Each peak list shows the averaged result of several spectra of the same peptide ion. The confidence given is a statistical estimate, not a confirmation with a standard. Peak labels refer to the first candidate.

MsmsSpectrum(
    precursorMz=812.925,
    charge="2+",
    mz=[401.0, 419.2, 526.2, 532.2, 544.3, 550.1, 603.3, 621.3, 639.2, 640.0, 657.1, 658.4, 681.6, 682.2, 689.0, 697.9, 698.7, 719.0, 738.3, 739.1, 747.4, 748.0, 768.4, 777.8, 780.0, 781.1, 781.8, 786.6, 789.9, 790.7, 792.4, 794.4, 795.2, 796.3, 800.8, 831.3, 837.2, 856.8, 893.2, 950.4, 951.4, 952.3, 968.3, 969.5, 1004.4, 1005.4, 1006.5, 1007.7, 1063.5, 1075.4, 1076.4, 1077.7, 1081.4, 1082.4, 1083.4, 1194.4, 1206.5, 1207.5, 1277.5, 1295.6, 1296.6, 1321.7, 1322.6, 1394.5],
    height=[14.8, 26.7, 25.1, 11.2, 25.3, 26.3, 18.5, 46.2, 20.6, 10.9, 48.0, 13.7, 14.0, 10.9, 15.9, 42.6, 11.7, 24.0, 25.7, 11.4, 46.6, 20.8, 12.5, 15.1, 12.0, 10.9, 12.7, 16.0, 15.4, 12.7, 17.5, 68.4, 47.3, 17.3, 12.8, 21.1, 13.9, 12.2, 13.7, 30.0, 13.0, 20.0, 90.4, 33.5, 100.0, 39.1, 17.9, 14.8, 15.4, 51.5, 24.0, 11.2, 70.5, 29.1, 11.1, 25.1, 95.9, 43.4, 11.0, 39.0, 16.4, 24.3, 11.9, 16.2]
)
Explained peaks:
  1004.4 b(9)
  1206.5 b(11)
  968.3 y(9)
  1081.4 y(10)
  794.4 b(7)
  1075.4 b(10)
  657.1 b(6)
  747.4 y(14) 2+ or b(14) 2+
  621.3 y(6)
  1207.5 b(11) iso1
  697.9 y(13) 2+
  1005.4 b(9) iso1
  1295.6 y(12)
  1082.4 y(10) iso1
  419.2 y(4)
  550.1 y(5)
  544.3 b(5)
  526.2 b(5)-H2O
  1194.4 y(11)
  1321.7 b(12)
  1076.4 b(10) iso1
  831.3 y(8)
  639.2 b(6)-H2O
  1296.6 y(12) iso1
  1394.5 y(13)
  1063.5 y(10)-H2O
  401.0 y(4)-H2O
  1322.6 b(12) iso1
  1277.5 y(12)-H2O
Matches: {"MVVTLIHPIAMDDGL": "confident"}
Mods: none
Chemical formula: C72H121N17O21S2
Calculated mass: 1623.8364 Da
Intensity explained: 66%

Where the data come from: Species: Escherichia coli. The technique used to fragment the peptides was CID. MS2 resolution: low (0.5 m/z tolerance).